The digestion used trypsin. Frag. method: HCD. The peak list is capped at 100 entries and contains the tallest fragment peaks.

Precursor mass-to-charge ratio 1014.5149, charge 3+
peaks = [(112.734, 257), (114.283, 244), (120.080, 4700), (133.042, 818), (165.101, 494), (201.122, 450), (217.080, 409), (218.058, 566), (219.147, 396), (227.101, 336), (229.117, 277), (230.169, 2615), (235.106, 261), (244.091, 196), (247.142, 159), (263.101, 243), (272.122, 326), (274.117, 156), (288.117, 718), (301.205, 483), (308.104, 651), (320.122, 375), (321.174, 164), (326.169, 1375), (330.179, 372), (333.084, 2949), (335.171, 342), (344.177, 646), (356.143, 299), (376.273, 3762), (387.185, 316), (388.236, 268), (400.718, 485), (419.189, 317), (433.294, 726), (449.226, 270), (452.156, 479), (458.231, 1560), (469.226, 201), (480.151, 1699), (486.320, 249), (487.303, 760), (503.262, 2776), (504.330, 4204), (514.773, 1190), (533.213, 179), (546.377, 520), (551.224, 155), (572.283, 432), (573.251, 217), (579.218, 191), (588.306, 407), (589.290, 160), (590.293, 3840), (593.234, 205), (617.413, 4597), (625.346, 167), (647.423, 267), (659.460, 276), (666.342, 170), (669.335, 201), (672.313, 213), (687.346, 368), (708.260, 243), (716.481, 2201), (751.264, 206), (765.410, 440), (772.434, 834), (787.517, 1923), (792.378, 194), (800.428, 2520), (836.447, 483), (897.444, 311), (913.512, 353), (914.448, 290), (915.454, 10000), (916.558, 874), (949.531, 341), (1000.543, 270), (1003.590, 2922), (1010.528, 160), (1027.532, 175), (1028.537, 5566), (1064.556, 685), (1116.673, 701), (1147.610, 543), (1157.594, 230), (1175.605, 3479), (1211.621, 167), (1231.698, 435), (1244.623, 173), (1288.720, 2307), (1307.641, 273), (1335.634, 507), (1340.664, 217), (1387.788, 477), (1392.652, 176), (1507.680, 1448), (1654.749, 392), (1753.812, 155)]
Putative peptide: (tmt)-ASDSPIDLFC(cam)GDFVGDISEAVIQK(tmt)
Confidence in the match: near certain
Also possible: -
Chemical formula: C129[13C]8H215N29[15N]2O44S
Theoretical neutral mass: 3040.5469 Da
Mass error: -7.9 ppm
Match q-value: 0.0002
Neutral mass: 3040.523 Da
Assignments: b7 = 915.454 | b8 = 1028.537 | F immonium = 120.080 | y3 = 617.413 | y2 = 504.330 | b4 = 590.293 | y1 = 376.273 | b9 = 1175.605 | internal C(cam)GD = 333.084 | y7 = 1003.590 | b3 = 503.262 | tag ion = 230.169 | b6 = 800.428 | y10 = 1288.720 | y4 = 716.481 | y5 = 787.517 | internal FC(cam)GD = 480.151 | b12 = 1507.680 | internal PID = 326.169 | y6 = 916.558 | a6 = 772.434 | C(cam) immonium = 133.042 | y2-NH3 = 487.303 | internal SEA = 288.117 | y8 = 1116.673 | internal FC(cam) = 308.104 | internal C(cam)G = 218.058 | a9 = 1147.610 | b10 = 1335.634 | b1 = 301.205 | y11 = 1387.788 | internal IS = 201.122 | y9 = 1231.698 | b4-H2O = 572.283 | internal SE = 217.080 | internal FV-CO = 219.147 | b13 = 1654.749 | internal GDF = 320.122 | b5 = 687.346 | internal VGD = 272.122 | internal GDFV = 419.189 | internal SEAV = 387.185 | b7-H2O = 897.444 | y23(3+) = 914.448 | internal ID = 229.117 | a10 = 1307.641 | a8 = 1000.543 | b2 = 388.236 | internal DF-CO = 235.106 | y2-H2O = 486.320 | internal DF = 263.101 | b9-H2O = 1157.594 | b5-H2O = 669.335 | b11 = 1392.652 | b8-H2O = 1010.528 | internal FV = 247.142 | b14 = 1753.812